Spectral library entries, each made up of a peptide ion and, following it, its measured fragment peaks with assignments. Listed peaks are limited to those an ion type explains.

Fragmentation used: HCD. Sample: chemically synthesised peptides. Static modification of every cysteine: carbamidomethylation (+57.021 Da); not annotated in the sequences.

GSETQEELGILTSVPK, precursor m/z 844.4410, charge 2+
1444.712,5 b14
1426.702,16 b14-H2O
1414.777,9 y13
1313.735,29 y12
1296.703,6 y12-NH3
1258.615,7 b12
1185.670,64 y11
1167.660,5 y11-H2O
1157.566,7 b11
1056.628,43 y10
1044.482,16 b10
1038.617,4 y10-H2O
1026.475,7 b10-H2O
931.396,6 b9
927.586,48 y9
913.384,3 b9-H2O
874.378,23 b8
856.365,15 b8-H2O
846.381,5 a8
835.437,33 precursor-H2O++
814.503,80 y8
772.416,3 y14++
761.291,14 b7
757.482,12 y7
743.284,8 b7-H2O
707.889,16 y13++
657.370,7 y12++
648.364,6 y12-H2O++
644.397,36 y6
632.252,11 b6
615.225,5 b6-NH3
614.242,10 b6-H2O
531.313,27 y5
503.210,13 b5
486.182,3 b5-NH3
485.196,13 b5-H2O
430.265,21 y4
375.151,15 b4
359.156,5 ETQ internal
357.140,8 b4-H2O
343.233,9 y3
341.147,4 ETQ-H2O internal
274.104,6 b3
258.108,5 QE internal
256.092,11 b3-H2O
244.165,100 y2
231.097,4 ET internal
230.113,10 TQ internal
226.154,6 y2-H2O
145.061,3 b2
Conf.: 99%

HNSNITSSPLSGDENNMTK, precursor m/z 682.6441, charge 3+
1379.618,5 y13
1205.541,28 y11
1108.491,12 y10
1051.519,14 b10
995.406,60 y9
908.377,57 y8
899.885,7 b17++
891.385,4 b17-NH3++
851.357,16 y7
841.380,51 b8
834.360,5 b16++
823.366,27 b8-H2O
754.350,13 b7
740.829,4 y14++
737.322,5 b7-NH3
736.336,17 y6
676.634,100 precursor-H2O+++
667.318,13 b6
649.299,5 b6-H2O
646.794,17 y12++
607.280,4 y5
603.277,93 y11++
594.273,9 y11-H2O++
569.778,22 b11++
566.268,19 b5
526.262,17 b10++
498.211,18 y9++
469.720,16 b9++
460.715,30 b9-H2O++
453.180,3 b4
412.188,36 b8-H2O++
368.671,6 y6++
359.667,16 y6-H2O++
334.162,14 b6++
298.176,9 SPL internal
248.160,7 y2
215.139,8 IT internal
211.144,4 PL internal
187.144,12 IT-CO internal
183.149,4 PL-CO internal
Conf.: 99%

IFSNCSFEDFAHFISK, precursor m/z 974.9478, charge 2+
1715.744,19 b14
1688.746,27 y14
1602.673,15 b13
1601.701,11 y13
1487.672,27 y12
1470.639,6 y12-NH3
1455.588,23 b12
1327.628,40 y11
1300.518,6 b11-H2O
1240.593,23 y10
1100.438,7 b9
1093.528,35 y9
966.437,54 precursor-NH3++
965.945,30 precursor-H2O++
964.485,32 y8
918.905,49 y15++ 13C
918.408,38 y15++
849.456,16 y7
844.872,100 y14++
836.362,12 y14-NH3++
835.865,8 y14-H2O++
801.354,31 y13++
702.392,15 y6
631.354,21 y5
622.263,11 b5
494.296,34 y4
348.190,14 b3
347.228,28 y3
261.159,36 b2
234.144,48 y2
233.165,25 a2
Conf.: 99%